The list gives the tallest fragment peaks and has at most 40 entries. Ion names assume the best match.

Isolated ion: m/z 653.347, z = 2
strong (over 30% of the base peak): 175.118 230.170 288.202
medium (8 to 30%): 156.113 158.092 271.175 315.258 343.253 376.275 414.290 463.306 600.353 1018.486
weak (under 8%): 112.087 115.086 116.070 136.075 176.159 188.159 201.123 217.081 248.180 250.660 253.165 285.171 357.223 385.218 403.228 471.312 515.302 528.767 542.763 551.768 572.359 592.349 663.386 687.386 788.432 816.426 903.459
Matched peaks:
| m/z | ion |
|---|---|
| 112.087 | Imm-R-NH3 |
| 158.092 | y1-NH3 |
| 175.118 | y1 |
| 217.081 | ES internal |
| 230.170 | intact tag |
| 271.175 | y2-NH3 |
| 288.202 | y2 |
| 315.258 | a1 |
| 343.253 | b1 |
| 385.218 | y3-H2O |
| 403.228 | y3 |
| 414.290 | b2 |
| 471.312 | b3 |
| 572.359 | a4 |
| 600.353 | b4 |
| 687.386 | b5 |
| 788.432 | a6 |
| 816.426 | b6 |
| 903.459 | b7 |
| 1018.486 | b8 |
Rank 1: [TMT6plex]-LAGESESN[Deamidated]LR - 0.99
Formula: C51[13C]4H93N14[15N]O21
Theoretical neutral mass: 1304.6775 Da
Intensity explained: 77%
Cleavages seen: 9 of 9
Measured neutral mass: 1304.679 Da

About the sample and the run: Sample species: Homo sapiens. The sample: strain: MIA PaCa-2; material: cells. Protease for the digest: trypsin. Instrument for these spectra: Q Exactive.